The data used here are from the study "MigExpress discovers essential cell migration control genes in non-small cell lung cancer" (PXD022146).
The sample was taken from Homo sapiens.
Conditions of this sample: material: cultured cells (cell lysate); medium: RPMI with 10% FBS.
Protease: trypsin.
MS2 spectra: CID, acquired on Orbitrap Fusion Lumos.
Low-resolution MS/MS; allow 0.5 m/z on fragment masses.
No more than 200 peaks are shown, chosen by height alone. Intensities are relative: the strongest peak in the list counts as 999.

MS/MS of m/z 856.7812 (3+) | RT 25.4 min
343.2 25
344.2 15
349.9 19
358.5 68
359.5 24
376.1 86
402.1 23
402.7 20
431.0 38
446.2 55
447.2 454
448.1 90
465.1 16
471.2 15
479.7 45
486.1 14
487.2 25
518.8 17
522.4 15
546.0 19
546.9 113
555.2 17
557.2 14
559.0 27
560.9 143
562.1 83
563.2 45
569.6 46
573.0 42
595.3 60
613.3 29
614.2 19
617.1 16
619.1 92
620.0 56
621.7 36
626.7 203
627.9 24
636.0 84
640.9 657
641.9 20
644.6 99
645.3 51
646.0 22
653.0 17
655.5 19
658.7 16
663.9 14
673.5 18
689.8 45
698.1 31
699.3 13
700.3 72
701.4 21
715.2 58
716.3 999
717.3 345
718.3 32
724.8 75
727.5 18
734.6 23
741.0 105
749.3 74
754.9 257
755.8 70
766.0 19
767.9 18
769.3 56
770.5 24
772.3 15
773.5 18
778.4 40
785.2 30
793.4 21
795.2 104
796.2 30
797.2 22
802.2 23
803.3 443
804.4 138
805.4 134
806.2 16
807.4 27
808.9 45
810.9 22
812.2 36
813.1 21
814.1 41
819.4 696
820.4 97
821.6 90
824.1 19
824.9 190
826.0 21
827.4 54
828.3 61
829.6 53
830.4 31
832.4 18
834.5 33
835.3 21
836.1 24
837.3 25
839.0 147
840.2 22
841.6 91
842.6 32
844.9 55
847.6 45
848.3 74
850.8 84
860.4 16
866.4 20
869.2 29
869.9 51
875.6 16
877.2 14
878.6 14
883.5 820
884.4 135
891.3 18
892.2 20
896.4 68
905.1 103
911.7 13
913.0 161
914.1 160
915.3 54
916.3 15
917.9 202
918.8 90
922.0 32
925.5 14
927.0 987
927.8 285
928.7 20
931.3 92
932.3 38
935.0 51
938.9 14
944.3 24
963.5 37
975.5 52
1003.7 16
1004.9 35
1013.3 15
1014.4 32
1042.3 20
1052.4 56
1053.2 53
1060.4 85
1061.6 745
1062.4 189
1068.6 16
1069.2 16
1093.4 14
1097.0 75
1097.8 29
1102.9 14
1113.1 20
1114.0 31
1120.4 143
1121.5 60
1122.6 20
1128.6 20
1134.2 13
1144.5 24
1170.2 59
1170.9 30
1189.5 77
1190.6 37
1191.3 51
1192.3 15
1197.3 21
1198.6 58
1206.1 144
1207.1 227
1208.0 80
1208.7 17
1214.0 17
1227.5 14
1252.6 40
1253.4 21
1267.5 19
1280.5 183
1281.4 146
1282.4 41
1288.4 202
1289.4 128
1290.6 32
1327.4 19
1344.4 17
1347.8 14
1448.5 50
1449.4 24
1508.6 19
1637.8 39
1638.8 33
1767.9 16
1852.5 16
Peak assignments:
y5 716.3
b11^2 927.0
b10^2 883.5
b14^2 1061.6
b9^2 819.4
b6^2 640.9
y2 447.2
y6 803.3
y5 isotope 717.3
b8^2 754.9
b11-H2O^2 917.9
y10 1288.4
b6 1280.5
b6 isotope 1281.4
b5^2 560.9
b5 1120.4
y6 isotope 804.4
y10 isotope 1289.4
y10^2 644.6
y7 931.3
y4 619.1
y2 isotope 448.1
y1 376.1
y8 1060.4
parent-H2O^3 850.8
b15^2 1097.0
y11^2 724.8
b2 700.3
b5 isotope 1121.5
b12^2 975.5
y14^2 935.0
y11 1448.5
b9 1637.8
y7 isotope 932.3
b9 isotope 1638.8
b1 343.2
y11 isotope 1449.4
b2 isotope 701.4
Peptide call: [+229.1629]-LK[+229.1629]C[+57.0215]PYC[+57.0215]PMEQSPGDAK[+229.1629]
Probability: 99%
Alternative assignments: none
Elemental formula: C103[13C]12H185N24[15N]3O32S3
Calculated mass: 2567.3155 Da
Precursor error: +2.5 ppm
Explained intensity: 56%
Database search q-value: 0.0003
Source protein: E3 ubiquitin-protein transferase RMND5A (RMND5A, Q9H871)
Residues: 372-387